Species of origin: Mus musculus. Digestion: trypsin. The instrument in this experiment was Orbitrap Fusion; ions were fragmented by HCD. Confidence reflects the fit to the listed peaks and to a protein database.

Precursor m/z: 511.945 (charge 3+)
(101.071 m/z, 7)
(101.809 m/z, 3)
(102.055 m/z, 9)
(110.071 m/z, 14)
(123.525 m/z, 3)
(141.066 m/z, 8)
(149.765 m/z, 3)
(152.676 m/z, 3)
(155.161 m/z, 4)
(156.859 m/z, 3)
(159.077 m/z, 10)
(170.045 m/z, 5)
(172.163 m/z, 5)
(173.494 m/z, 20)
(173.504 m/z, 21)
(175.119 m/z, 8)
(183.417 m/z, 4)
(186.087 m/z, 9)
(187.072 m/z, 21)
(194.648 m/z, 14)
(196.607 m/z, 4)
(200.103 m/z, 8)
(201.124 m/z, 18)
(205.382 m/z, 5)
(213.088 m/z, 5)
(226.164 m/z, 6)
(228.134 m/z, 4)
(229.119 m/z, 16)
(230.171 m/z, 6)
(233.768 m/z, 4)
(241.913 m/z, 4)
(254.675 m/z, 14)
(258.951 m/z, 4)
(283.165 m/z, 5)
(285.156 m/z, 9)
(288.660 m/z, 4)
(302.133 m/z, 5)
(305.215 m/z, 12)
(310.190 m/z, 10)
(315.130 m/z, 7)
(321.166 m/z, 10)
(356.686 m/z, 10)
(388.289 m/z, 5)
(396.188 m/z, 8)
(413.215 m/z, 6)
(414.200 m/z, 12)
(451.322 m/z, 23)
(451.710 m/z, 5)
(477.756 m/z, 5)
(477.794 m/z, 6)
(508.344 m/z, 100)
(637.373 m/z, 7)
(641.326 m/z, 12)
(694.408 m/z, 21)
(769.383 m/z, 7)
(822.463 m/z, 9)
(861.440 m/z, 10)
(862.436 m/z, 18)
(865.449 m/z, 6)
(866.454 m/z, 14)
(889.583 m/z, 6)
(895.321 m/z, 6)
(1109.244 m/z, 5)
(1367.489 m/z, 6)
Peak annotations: 451.322 y1 +K[+304.2071], 226.164 y1²⁺, 508.344 y2 +G, 254.675 y2²⁺, 694.408 y4 +GE, 822.463 y6 +GA, 229.119 b2 +VE, 414.200 b4 +AN, 641.326 b6 +VQ, 769.383 b8 +AG, 310.190 y3-H2O²⁺, 396.188 b4-H2O, 201.124 a2, 159.077 internal-GE-CO, 186.087 internal-AN, 187.072 internal-GE, 200.103 internal-QA, 228.134 internal-VQ, 285.156 internal-ANV, 315.130 internal-EAN, 413.215 internal-ANVQ, 101.071 immonium Q, 102.055 immonium E, 305.215 intact tag
Peptide candidates:
  VEANVQAGAGEGK[+304.2071]	99%
Calculated mass: 1532.8119 Da; Cleavages seen: 8 of 12; Protein's organism: Mus musculus; Neutral mass: 1532.813 Da; Order taken from the database: V1-E2, A3-N4, V5-Q6, G10-E11